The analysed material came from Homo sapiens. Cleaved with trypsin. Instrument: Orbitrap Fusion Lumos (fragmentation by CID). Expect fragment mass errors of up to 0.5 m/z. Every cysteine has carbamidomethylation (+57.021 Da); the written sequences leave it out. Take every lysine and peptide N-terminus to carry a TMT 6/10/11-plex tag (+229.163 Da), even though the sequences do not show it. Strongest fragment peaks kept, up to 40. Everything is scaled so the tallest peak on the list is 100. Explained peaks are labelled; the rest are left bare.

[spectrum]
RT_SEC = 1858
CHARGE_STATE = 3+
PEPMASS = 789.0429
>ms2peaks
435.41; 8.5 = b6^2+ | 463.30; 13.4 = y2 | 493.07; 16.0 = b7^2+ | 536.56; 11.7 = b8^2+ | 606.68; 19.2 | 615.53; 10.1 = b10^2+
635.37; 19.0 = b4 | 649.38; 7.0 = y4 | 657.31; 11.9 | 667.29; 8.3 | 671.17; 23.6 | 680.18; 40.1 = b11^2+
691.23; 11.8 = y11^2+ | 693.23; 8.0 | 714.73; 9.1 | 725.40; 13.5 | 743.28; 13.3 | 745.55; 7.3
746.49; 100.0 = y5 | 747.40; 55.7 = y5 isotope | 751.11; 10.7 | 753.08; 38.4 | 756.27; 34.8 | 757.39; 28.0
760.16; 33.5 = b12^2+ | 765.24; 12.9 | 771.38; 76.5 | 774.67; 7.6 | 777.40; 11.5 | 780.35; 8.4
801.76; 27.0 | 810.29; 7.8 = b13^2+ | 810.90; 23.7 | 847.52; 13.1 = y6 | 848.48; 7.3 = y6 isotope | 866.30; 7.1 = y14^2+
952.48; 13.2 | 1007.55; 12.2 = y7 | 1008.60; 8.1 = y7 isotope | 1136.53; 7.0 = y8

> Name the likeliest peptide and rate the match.
1. NFGSPHDSGTECTPGESK - confident

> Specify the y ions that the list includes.
y2, y4, y5, y6, y7, y8, y11 and y14.

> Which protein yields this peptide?
Disintegrin and metalloproteinase domain-containing protein 10 (ADAM10, O14672), residues 388 to 405.

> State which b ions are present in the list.
b4, b6, b7, b8, b10, b11, b12 and b13.

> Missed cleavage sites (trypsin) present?
No site was missed.